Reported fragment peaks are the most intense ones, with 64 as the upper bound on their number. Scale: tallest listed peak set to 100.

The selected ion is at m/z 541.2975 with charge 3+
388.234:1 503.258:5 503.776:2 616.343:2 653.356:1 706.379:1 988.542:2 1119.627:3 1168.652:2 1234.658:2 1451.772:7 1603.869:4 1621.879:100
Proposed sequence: GLFHHISK(hib)LDGGVR (35%); alternatively other (65%)
Precursor neutral mass: 1620.871 Da
Assignments:
y4: 388.234
y5: 503.258
b8++: 503.776
y6: 616.343
b8-H2O: 988.542
b9: 1119.627
b10: 1234.658
y12: 1451.772
prec: 1621.879

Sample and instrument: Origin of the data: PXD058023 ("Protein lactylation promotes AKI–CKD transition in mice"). Sample organism: Mus musculus. Sample details: material: kidney. Protein digestion was performed with trypsin. Measured on timsTOF Pro. Where isotope peaks gave a fragment's charge, it was converted to its singly charged m/z.